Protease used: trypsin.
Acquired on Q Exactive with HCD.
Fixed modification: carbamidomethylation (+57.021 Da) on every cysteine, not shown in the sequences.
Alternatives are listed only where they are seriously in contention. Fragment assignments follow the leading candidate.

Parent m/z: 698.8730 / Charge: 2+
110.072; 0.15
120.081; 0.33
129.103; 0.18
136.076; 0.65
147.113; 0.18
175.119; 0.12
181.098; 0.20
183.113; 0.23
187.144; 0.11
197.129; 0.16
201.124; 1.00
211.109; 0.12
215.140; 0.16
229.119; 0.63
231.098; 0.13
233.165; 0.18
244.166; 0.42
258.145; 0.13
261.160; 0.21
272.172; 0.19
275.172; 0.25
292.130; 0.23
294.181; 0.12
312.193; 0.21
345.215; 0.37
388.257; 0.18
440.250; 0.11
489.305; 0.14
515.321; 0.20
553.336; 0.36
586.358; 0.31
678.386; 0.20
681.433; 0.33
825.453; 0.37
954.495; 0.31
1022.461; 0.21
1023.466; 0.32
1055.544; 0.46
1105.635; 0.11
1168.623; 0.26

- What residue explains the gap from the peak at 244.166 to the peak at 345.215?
  gap=101.049; residue=threonine (T); residue mass=101.048

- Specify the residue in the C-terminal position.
  Lysine (K)

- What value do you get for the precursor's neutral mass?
  Mass (neutral) 1395.731 Da, computed as (m/z − 1.00728) × 2.

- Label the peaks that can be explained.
  y1 +K (147.113), y2 +P (244.166), y3 +T (345.215), y5 +GI (515.321), y6 +Y (678.386), y7 +F (825.453), y8 +E (954.495), y9 +T (1055.544), y10 +L (1168.623), b2 +EV (229.119), y1-H2O (129.103), b2-H2O (211.109), a2 (201.124), internal LT-CO (187.144), internal LT-H2O (197.129), internal LT (215.140), internal TE (231.098), internal ITP-H2O (294.181), internal ITP (312.193), imm F (120.081), imm Y (136.076)

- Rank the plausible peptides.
  EVLTEFYGITPK
Reliability: 99%

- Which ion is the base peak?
  Ion: a2. m/z: 201.124. Corresponds to the first 2 residues (EV), charge 1+, minus CO.

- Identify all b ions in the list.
  b2.